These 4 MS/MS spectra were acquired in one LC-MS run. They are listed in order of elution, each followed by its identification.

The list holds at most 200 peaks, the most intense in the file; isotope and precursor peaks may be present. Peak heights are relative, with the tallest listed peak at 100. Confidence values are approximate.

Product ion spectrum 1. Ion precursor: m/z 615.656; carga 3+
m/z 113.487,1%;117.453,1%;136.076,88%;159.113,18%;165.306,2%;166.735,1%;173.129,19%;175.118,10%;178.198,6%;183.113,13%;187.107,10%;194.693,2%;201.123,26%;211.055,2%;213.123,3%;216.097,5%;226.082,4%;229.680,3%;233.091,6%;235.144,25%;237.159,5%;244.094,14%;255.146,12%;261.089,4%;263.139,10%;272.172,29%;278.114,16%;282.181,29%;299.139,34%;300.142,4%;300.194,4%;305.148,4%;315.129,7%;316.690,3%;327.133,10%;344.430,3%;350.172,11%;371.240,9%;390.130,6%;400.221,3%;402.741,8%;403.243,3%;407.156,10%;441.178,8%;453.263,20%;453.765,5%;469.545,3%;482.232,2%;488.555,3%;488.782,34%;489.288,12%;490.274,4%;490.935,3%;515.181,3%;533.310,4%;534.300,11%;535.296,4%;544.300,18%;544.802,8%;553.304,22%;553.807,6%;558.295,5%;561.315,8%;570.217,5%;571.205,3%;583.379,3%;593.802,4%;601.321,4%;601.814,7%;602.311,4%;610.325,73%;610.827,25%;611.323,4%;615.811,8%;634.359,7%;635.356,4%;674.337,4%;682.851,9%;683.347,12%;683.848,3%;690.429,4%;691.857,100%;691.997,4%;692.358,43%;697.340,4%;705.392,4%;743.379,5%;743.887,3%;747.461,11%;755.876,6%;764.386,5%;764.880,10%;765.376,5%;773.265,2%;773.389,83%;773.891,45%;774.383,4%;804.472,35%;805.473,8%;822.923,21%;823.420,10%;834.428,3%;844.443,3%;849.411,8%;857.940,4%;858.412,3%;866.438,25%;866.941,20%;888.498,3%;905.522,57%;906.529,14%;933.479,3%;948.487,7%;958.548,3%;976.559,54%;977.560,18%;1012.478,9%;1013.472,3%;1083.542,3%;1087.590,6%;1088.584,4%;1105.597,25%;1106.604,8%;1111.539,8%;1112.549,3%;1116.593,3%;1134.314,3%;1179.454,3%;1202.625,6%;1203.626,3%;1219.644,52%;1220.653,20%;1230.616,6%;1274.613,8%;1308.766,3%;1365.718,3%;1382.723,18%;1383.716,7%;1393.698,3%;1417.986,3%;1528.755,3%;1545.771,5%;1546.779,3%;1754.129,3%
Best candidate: ISVYYNEATGGK(+28.03)YVPR (probable)
Chemical formula: C85H129N21O25; Backbone bonds with an ion: 14 of 15; Neutral mass: 1843.946 Da
Annotation: y12(2+) = 691.857, Y immonium = 136.076, y13(2+) = 773.389, y11(2+) = 610.325, y8 = 905.522, y9 = 976.559, y11 = 1219.644, y13(2+) M+1 = 773.891, y12(2+) M+1 = 692.358, y7 = 804.472, y9(2+) = 488.782, internal YY-28 = 299.139, b3-18 = 282.181, y2 = 272.172, b2 = 201.123, internal VY-28 = 235.144, y10 = 1105.597, y11(2+) M+1 = 610.827, y15(2+) = 866.438, y10(2+) = 553.304, y14(2+) = 822.923, y15(2+) M+1 = 866.941, y8(2+) = 453.263, y11 M+1 = 1220.653, a2 = 173.129, internal SV-28 = 159.113, y10-18(2+) = 544.300, y9 M+1 = 977.560, internal YN = 278.114, y8 M+1 = 906.529, internal NE = 244.094, b2-18 = 183.113, y12-17(2+) = 683.347, y2-17 = 255.146, y9(2+) M+1 = 489.288, y4 = 534.300, internal SVY = 350.172, internal VY = 263.139, internal SV = 187.107, y1 = 175.118, y13-17(2+) = 764.880, internal YY = 327.133, internal YNE = 407.156, y14(2+) M+1 = 823.420, y3 = 371.240, y12-18(2+) = 682.851, y7 M+1 = 805.473, y10 M+1 = 1106.604, y7(2+) = 402.741, y10-18(2+) M+1 = 544.802, internal YYN = 441.178, y11-17(2+) = 601.814, internal NEA = 315.129, y10(2+) M+1 = 553.807, y10-18 = 1087.590, y11-17 = 1202.625, y13-18(2+) = 764.386, y8(2+) M+1 = 453.765, y13 = 1545.771, internal TGG = 216.097, y13-17(2+) M+1 = 765.376, internal YYNE = 570.217, y5 = 690.429, internal YY-28 M+1 = 300.142, b3 = 300.194, y11-17(2+) M+1 = 602.311, y11-18(2+) = 601.321, y10-18 M+1 = 1088.584, y11(2+) M+2 = 611.323, internal NE-18 = 226.082, y12-17(2+) M+1 = 683.848, y7(2+) M+1 = 403.243, y9-18 = 958.548, y8-17 = 888.498, y13-17 = 1528.755, y13 M+1 = 1546.779, y11-17 M+1 = 1203.626

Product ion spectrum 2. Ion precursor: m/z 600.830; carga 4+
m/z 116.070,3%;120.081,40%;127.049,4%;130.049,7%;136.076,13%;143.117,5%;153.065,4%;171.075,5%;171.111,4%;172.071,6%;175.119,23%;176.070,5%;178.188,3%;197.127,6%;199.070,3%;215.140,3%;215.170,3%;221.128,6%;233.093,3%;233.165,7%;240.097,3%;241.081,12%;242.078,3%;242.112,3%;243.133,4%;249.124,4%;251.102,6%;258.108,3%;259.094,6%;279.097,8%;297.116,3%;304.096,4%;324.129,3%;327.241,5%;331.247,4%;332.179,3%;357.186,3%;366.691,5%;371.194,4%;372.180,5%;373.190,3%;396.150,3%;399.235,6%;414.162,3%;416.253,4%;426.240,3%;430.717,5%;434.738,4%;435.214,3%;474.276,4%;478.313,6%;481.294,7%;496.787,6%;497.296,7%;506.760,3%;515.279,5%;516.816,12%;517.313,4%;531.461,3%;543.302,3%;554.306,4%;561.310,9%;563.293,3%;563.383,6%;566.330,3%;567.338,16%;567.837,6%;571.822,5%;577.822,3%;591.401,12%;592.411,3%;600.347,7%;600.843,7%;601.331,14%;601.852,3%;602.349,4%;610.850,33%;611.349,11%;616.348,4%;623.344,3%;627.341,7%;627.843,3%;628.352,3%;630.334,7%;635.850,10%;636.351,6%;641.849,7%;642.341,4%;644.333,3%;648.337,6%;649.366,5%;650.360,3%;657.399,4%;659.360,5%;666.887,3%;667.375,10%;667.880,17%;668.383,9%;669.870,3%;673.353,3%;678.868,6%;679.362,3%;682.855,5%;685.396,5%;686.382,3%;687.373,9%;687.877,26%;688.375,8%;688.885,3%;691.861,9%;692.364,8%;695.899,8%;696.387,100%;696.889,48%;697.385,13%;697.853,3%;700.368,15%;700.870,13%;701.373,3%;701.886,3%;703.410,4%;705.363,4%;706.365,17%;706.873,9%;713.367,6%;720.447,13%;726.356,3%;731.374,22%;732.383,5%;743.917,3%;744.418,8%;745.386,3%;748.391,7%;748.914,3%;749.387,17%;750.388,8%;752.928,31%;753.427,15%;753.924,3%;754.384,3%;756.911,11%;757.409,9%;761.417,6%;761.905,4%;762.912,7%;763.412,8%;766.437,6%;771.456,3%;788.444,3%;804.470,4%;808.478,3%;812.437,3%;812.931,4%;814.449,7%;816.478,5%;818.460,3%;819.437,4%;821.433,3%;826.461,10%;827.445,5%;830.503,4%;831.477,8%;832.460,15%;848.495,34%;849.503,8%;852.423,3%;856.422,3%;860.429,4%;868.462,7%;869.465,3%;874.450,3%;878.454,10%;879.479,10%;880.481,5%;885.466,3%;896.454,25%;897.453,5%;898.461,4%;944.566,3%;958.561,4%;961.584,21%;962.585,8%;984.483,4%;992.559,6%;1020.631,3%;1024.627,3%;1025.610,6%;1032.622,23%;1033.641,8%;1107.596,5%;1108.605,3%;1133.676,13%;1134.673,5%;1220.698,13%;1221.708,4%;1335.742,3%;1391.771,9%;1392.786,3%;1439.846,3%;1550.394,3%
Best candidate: GLK(+28.03)M(+15.99)SSTFIGNSTAIQELFK(+28.03)R (probable)
Chemical formula: C107H178N28O32S; Backbone bonds with an ion: 19 of 20; Neutral mass: 2399.291 Da
Annotation: y12(2+) = 696.387, y12(2+) M+1 = 696.889, F immonium = 120.081, y6 = 848.495, y10(2+) = 610.850, y13(2+) = 752.928, y12-17(2+) = 687.877, b8 = 896.454, y1 = 175.119, y8 = 1032.622, b7-18 = 731.374, y7 = 961.584, y11(2+) = 667.880, b7 = 749.387, y9(2+) = 567.338, y13(2+) M+1 = 753.427, b8-64 = 832.460, y5 = 720.447, y10 = 1220.698, y9 = 1133.676, y12(2+) M+2 = 697.385, y4 = 591.401, y8(2+) = 516.816, y10(2+) M+1 = 611.349, y14(2+) = 826.461, b8-18 = 878.454, b5 = 561.310, y12-18(2+) = 687.373, y12 = 1391.771, y11(2+) M+1 = 668.383, y12-17(2+) M+1 = 688.375, y6 M+1 = 849.503, y6-17 = 831.477, b7 M+1 = 750.388, y13-17(2+) = 744.418, y7 M+1 = 962.585, y7(2+) = 481.294, y15-17(2+) = 868.462, b6-18 = 630.334, b6 = 648.337, y3 = 478.313, internal TF-28 = 221.128, internal GN = 172.071, y9(2+) M+1 = 567.837, b7-18 M+1 = 732.383, b8 M+1 = 897.453, b3 = 327.241, y9 M+1 = 1134.673, y11-17(2+) = 659.360, a2 = 143.117, b2 = 171.111, y5-17 = 703.410, y8(2+) M+1 = 517.313, y6-18 = 830.503, y10 M+1 = 1221.708, y2 = 331.247, internal IQE = 371.194, b8 M+2 = 898.461, internal EL = 243.133, internal TF = 249.124, b4 = 474.276, b5-18 = 543.302, internal QE-18 = 240.097, internal EL-28 = 215.140, y13(2+) M+2 = 753.924, y7-17 = 944.566, y13-18(2+) = 743.917, internal QE = 258.108

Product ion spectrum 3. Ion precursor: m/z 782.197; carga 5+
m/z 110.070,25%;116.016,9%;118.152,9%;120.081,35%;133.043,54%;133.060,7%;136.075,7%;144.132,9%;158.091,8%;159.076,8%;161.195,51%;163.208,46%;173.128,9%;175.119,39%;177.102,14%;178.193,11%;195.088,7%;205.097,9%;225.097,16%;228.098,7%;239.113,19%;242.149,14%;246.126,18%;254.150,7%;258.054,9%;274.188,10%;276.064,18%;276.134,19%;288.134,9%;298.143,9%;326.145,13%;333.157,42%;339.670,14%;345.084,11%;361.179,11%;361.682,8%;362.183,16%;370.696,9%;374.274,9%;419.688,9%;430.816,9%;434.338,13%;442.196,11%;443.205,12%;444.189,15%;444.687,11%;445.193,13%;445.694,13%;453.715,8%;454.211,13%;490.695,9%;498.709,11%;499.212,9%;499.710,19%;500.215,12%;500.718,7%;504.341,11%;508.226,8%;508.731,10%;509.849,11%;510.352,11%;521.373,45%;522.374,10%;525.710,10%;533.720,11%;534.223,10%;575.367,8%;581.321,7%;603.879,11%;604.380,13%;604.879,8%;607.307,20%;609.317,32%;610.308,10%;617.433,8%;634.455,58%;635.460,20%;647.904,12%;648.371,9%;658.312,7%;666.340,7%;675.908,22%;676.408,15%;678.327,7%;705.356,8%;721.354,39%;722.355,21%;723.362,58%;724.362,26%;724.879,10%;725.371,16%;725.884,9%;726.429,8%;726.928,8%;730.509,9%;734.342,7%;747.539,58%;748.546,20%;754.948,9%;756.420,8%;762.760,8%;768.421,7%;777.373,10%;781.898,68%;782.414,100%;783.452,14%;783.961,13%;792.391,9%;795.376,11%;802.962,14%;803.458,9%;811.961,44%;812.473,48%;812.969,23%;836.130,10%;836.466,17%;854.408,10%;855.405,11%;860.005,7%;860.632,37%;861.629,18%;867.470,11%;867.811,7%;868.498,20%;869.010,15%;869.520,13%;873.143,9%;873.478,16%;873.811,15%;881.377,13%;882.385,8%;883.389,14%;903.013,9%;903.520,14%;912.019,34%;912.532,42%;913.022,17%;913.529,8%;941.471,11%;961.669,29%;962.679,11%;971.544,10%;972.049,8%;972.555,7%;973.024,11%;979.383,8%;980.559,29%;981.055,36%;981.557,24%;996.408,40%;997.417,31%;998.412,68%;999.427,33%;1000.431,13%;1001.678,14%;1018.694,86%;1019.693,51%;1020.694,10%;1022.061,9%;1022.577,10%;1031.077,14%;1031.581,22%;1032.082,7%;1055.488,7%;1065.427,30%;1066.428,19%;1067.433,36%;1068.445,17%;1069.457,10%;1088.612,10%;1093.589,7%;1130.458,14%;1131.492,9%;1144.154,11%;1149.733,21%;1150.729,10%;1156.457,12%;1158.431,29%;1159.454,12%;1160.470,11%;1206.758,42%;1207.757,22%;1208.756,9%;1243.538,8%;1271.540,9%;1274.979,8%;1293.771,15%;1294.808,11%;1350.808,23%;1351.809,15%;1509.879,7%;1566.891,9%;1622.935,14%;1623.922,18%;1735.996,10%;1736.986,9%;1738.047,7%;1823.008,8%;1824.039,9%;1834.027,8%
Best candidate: (+32.06)-K(+32.06)EC(+57.02)ENC(+57.02)DC(+57.02)LQGFQLTHSLGGGTGSGMGTLLISK(+32.06)VR (probable)
Chemical formula: C163H260[2H]12N48O54S4; Backbone bonds with an ion: 22 of 34; Neutral mass: 3905.949 Da
Annotation: y9 = 1018.694, y6 = 747.539, y5 = 634.455, C(cam) immonium = 133.043, y9 M+1 = 1019.693, y4 = 521.373, y17(2+) = 811.961, y11 = 1206.758, internal QGF = 333.157, y1 = 175.119, y7 = 860.632, y20(2+) M+1 = 981.055, F immonium = 120.081, y19(2+) = 912.019, y20(2+) = 980.559, y8 = 961.669, H immonium = 110.070, y20(2+) M+2 = 981.557, y13 = 1350.808, y13(2+) = 675.908, y11 M+1 = 1207.757, y21(2+) M+1 = 1031.581, y10 = 1149.733, y18(2+) = 868.498, y6 M+1 = 748.546, y5 M+1 = 635.460, y7 M+1 = 861.629, y25(3+) M+1 = 836.466, y13(2+) M+1 = 676.408, y13 M+1 = 1351.809, y12 = 1293.771, y21(2+) = 1031.077, y17-18(2+) = 802.962, y9-17 = 1001.678, y17 = 1622.935, y19-17(2+) = 903.520, internal THS = 326.145, y3 = 434.338, y11(2+) M+1 = 604.380, b6(2+) = 443.205, y4-17 = 504.341, y9(2+) M+1 = 510.352, y8 M+1 = 962.679, y11(2+) = 603.879, y9(2+) = 509.849, y20-18(2+) = 971.544, y25(3+) = 836.130, y18 = 1735.996, y10 M+1 = 1150.729, y2 = 274.188, y9 M+2 = 1020.694, y21-17(2+) = 1022.577, y4 M+1 = 522.374, y15(2+) = 754.948, y17-18(2+) M+1 = 803.458, y11 M+2 = 1208.756, y19-18(2+) = 903.013, y7(2+) = 430.816, y6-17 = 730.509, y21-18(2+) = 1022.061, y18 M+1 = 1736.986, y6(2+) = 374.274, y1-17 = 158.091, y11(2+) M+2 = 604.879, y20-18(2+) M+1 = 972.049, y10(2+) = 575.367, y14(2+) = 726.429, y14(2+) M+1 = 726.928, y5-17 = 617.433, y19 = 1823.008, y18-17(2+) = 860.005, y20-18(2+) M+2 = 972.555, y21(2+) M+2 = 1032.082

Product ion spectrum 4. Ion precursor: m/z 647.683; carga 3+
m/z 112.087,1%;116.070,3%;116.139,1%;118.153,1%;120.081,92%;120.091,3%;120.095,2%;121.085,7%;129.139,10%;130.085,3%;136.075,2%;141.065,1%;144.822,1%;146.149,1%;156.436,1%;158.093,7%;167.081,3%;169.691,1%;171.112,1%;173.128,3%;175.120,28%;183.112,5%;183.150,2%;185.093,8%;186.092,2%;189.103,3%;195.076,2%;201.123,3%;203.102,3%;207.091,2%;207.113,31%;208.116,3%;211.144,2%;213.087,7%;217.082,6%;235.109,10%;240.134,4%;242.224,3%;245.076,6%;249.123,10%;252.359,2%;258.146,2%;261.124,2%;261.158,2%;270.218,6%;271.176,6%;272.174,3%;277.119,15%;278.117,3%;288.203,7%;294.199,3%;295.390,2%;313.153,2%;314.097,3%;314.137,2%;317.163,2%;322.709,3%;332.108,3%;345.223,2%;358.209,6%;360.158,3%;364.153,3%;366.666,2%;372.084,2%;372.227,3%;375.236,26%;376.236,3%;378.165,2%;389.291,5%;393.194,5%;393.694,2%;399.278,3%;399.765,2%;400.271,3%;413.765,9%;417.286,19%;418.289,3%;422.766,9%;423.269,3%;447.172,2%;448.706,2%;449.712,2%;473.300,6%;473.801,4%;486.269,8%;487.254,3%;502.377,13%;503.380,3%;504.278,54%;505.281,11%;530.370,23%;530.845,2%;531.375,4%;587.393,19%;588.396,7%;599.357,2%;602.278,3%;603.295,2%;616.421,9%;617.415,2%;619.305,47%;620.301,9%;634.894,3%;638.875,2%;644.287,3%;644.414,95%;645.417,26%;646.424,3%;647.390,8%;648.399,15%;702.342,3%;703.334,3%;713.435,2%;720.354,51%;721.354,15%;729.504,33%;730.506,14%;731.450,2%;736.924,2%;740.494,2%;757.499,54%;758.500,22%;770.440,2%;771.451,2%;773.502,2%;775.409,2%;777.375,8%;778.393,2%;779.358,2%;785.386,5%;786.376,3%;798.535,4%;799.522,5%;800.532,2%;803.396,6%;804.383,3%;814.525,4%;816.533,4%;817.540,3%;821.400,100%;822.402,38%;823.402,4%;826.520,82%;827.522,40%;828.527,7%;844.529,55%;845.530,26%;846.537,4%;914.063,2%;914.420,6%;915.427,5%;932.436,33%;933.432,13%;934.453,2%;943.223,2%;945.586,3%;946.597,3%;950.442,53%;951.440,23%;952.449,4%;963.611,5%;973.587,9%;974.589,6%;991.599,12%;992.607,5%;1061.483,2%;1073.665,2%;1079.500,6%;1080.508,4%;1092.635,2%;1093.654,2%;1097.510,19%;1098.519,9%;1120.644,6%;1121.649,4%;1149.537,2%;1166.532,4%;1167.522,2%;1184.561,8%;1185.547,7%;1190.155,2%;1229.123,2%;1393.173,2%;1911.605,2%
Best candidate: K(+28.03)LFIGGLSFETTDESLR (probable)
Chemical formula: C88H141N21O28; Backbone bonds with an ion: 15 of 16; Neutral mass: 1940.027 Da
Annotation: y7 = 821.400, b6 = 644.414, F immonium = 120.081, b8-18 = 826.520, b8 = 844.529, y4 = 504.278, b7 = 757.499, y8 = 950.442, y6 = 720.354, y5 = 619.305, b8-18 M+1 = 827.522, y7 M+1 = 822.402, a7 = 729.504, y8-18 = 932.436, internal SF-28 = 207.113, y1 = 175.120, y3 = 375.236, b8 M+1 = 845.530, b6 M+1 = 645.417, y8 M+1 = 951.440, b4 = 530.370, b7 M+1 = 758.500, b3 = 417.286, b5 = 587.393, y9 = 1097.510, y6 M+1 = 721.354, internal FE = 277.119, a7 M+1 = 730.506, a4 = 502.377, y8-18 M+1 = 933.432, b9 = 991.599, y4 M+1 = 505.281, internal FE-28 = 249.123, a1 = 129.139, internal SF = 235.109, y9 M+1 = 1098.519, b8(2+) = 422.766, a6 = 616.421, b8-18(2+) = 413.765, b9-18 = 973.587, internal TT-18 = 185.093, y4-18 = 486.269, F immonium M+1 = 121.085, y1-17 = 158.093, y2 = 288.203, b8-18 M+2 = 828.527, b5 M+1 = 588.396, y9-18 = 1079.500, internal DE = 245.076, y3-17 = 358.209, b10 = 1120.644, y7-18 = 803.396, b9-18 M+1 = 974.589, internal TD = 217.082, y2-17 = 271.176, b2 = 270.218, b9 M+1 = 992.607, internal LS-18 = 183.112, a3 = 389.291, y7 M+2 = 823.402, y10-18 = 1166.532, a8 = 816.533, y9-18 M+1 = 1080.508, b10 M+1 = 1121.649, internal GLS-18 = 240.134, y8 M+2 = 952.449, b8 M+2 = 846.537, b4 M+1 = 531.375, b3 M+1 = 418.289, b5(2+) = 294.199, internal DES = 332.108, y6-18 = 702.342, internal LS = 201.123, y3 M+1 = 376.236, b8(2+) M+1 = 423.269, internal DES-18 = 314.097, a4 M+1 = 503.380, internal SF-28 M+1 = 208.116, a8 M+1 = 817.540, internal SFE = 364.153, internal TT = 203.102, y4-17 = 487.254, b3-18 = 399.278, y5-17 = 602.278, a2 = 242.224, b6 M+2 = 646.424, internal FET-18 = 360.158, internal LS-28 = 173.128, b6(2+) = 322.709, internal GLS = 258.146, internal FET = 378.165, internal ETTD = 447.172, internal LF = 261.158, internal IG = 171.112, R-17 immonium = 112.087

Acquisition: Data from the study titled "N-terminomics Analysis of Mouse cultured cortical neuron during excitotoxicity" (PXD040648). organism=Mus musculus. The peptides result from digestion with trypsin. Instrument: LTQ Orbitrap; fragmentation: HCD.